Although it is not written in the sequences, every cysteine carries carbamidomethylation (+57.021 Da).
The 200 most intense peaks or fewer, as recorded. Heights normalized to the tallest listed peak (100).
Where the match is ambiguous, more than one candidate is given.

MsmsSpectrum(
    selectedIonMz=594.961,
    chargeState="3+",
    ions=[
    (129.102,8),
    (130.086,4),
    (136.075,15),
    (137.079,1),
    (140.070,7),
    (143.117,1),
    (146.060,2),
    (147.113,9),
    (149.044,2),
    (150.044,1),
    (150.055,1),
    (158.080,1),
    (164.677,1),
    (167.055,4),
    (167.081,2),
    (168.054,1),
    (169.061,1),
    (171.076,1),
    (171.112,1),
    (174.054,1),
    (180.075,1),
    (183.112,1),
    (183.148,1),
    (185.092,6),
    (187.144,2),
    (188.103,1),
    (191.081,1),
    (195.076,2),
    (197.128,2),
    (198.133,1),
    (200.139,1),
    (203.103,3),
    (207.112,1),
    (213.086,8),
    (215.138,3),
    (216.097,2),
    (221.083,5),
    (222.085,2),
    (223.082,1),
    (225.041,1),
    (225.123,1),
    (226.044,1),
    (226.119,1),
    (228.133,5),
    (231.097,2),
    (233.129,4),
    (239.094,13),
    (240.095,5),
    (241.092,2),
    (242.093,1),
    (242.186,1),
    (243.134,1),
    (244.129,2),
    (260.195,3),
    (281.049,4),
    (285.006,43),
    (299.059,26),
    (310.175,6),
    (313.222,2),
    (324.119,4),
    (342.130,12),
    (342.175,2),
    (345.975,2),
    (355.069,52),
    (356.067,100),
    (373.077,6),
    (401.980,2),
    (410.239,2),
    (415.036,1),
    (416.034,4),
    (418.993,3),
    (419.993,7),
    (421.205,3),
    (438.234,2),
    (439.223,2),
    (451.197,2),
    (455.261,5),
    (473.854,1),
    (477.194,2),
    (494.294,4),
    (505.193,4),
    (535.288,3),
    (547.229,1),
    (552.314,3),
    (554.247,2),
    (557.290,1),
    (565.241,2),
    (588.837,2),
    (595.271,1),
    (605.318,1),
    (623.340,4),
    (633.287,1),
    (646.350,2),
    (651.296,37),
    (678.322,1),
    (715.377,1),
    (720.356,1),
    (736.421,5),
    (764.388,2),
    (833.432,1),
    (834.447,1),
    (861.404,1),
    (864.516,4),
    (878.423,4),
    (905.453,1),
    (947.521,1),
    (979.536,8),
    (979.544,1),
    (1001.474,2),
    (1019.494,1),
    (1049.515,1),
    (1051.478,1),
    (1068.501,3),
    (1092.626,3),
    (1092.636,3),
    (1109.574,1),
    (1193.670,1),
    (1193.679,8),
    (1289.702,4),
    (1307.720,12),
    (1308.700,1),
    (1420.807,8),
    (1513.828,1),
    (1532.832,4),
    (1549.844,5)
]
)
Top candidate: LGGLNPYW[Trp->Kynurenin]NIPDEYK (90%)
Mods: oxidation to kynurenine on W8; Calculated mass: 1781.8625 Da; Bonds covered: 12 of 14; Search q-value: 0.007; Organism: Flavobacterium johnsoniae; Neutral mass: 1781.861 Da; Residues whose order the peaks leave open: L1-G2, L4-N5
Fragment annotation: 147.113 = y1 | 310.175 = y2 | 439.223 = y3 | 554.247 = y4 | 651.296 = y5 | 764.388 = y6 | 878.423 = y7 | 1068.501 = y8 | 171.112 = b2 | 228.133 = b3 | 455.261 = b5 | 552.314 = b6 | 715.377 = b7 | 905.453 = b8 | 1019.494 = b9 | 129.102 = y1-H2O | 130.086 = y1-NH3 | 421.205 = y3-H2O | 633.287 = y5-H2O | 861.404 = y7-NH3 | 1051.478 = y8-NH3 | 438.234 = b5-NH3 | 535.288 = b6-NH3 | 1001.474 = b9-H2O | 143.117 = a2 | 200.139 = a3 | 324.119 = internal PDE-H2O | 342.130 = internal PDE | 342.175 = internal GGLN | 451.197 = internal PYW[Trp->Kynurenin] | 505.193 = internal PDEY | 565.241 = internal NPYW[Trp->Kynurenin] | 678.322 = internal PYW[Trp->Kynurenin]NI | 136.075 = imm. Y | 137.079 = imm. Y 13C

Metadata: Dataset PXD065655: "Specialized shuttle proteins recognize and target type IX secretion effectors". The specimen is from Flavobacterium johnsoniae. Conditions of this sample: strain: CJ1827 (streptomycin-resistant derivative of ATCC 17061); material: cell lysate; medium: Casitone Yeast Extract (CYE); extract: anti-GFP co-immunoprecipitation after DSSO cross-linking. Digested with trypsin. Measurements were performed with Q Exactive Plus as the instrument. The software merged each recognised isotope cluster into one peak at charge 1.